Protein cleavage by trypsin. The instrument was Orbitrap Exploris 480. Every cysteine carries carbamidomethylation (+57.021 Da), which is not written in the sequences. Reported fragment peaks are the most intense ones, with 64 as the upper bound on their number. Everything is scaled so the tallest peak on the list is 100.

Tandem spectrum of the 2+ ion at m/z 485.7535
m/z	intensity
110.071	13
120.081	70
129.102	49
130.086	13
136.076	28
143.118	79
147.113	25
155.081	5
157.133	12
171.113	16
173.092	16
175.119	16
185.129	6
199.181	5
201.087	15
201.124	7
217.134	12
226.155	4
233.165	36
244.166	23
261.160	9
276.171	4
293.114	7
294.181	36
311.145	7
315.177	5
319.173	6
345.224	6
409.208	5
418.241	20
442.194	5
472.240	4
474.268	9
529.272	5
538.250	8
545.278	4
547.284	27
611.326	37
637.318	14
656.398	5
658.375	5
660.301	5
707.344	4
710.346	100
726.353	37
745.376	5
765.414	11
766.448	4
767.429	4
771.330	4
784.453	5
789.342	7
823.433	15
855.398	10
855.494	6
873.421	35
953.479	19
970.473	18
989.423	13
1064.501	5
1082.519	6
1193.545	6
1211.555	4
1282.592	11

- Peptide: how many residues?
  Residues: 8.

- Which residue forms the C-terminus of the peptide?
  R (arginine).

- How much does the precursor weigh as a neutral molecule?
  Computed: 969.492 Da. Method: (m/z − 1.00728) × 2.

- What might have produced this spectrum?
  FLYEVSGR (confidence 99%)

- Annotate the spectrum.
  175.119: y1
319.173: y3
418.241: y4
547.284: y5
710.346: y6
823.433: y7
261.160: b2
529.272: y5-H2O
233.165: a2
120.081: imm F
136.076: imm Y

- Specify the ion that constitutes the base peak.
  Assignment for m/z 710.346: y6, i.e. the last 6 residues (YEVSGR), charge 1+.

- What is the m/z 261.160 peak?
  The ion observed at m/z 261.160 is b2. It represents the first 2 residues (FL), charge 1+.

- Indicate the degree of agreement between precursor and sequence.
  m/z calculated: 485.7533. Resulting error: +0.5 ppm.

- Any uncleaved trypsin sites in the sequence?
  Count: 0.